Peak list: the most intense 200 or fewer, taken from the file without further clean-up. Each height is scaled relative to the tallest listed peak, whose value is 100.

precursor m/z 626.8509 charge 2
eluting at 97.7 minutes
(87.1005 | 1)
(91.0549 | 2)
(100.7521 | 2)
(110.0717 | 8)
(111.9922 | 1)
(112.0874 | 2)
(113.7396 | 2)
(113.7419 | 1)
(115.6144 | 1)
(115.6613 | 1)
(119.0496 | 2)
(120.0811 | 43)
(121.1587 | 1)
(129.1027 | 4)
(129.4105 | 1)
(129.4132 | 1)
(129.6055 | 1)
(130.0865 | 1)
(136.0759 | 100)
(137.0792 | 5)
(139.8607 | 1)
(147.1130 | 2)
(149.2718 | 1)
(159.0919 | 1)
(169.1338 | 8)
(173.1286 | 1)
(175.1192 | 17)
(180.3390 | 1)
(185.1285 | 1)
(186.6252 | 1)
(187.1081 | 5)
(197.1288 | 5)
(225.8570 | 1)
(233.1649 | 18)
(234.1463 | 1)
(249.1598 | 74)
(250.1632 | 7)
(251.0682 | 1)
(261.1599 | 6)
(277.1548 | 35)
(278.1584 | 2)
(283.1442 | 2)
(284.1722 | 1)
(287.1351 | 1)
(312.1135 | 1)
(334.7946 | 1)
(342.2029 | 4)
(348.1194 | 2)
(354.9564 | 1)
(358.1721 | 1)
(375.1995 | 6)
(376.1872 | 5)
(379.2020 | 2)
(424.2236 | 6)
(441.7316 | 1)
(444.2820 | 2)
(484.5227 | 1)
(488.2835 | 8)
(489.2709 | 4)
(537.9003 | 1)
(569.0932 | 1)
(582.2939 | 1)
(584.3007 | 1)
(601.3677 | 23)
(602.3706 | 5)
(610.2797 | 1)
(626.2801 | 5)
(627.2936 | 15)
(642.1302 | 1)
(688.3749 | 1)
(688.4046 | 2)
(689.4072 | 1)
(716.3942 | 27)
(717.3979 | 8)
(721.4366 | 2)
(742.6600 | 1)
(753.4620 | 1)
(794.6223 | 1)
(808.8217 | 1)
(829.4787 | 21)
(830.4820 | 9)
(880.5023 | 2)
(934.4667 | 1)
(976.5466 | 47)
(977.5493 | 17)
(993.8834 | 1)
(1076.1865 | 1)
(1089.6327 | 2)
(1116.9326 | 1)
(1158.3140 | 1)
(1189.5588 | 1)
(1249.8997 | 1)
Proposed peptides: {"YLFIDLIAER": 0.99}
Formula: C60H93N13O16
Monoisotopic mass: 1251.6863 Da
Precursor error: +0.7 ppm
Explained intensity: 81%
Cleavages seen: 8 of 9
Order taken from the database: A8-E9
Identified fragments:
112.0874 immonium R-NH3
120.0811 immonium F
136.0759 immonium Y
137.0792 immonium Y isotope
175.1192 y1
185.1285 int. IA
233.1649 int. LF-CO
249.1598 a2
250.1632 a2 isotope
261.1599 int. LF
277.1548 b2
278.1584 b2 isotope
287.1351 y2-NH3
342.2029 int. IDL
358.1721 y3-NH3
375.1995 y3
376.1872 int. FID
424.2236 b3
488.2835 y4
489.2709 int. LFID
601.3677 y5
602.3706 y5 isotope
716.3942 y6
717.3979 y6 isotope
829.4787 y7
830.4820 y7 isotope
976.5466 y8
977.5493 y8 isotope
1089.6327 y9

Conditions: Enzymatic digestion was performed using trypsin. Mass spectrometer used: Q Exactive.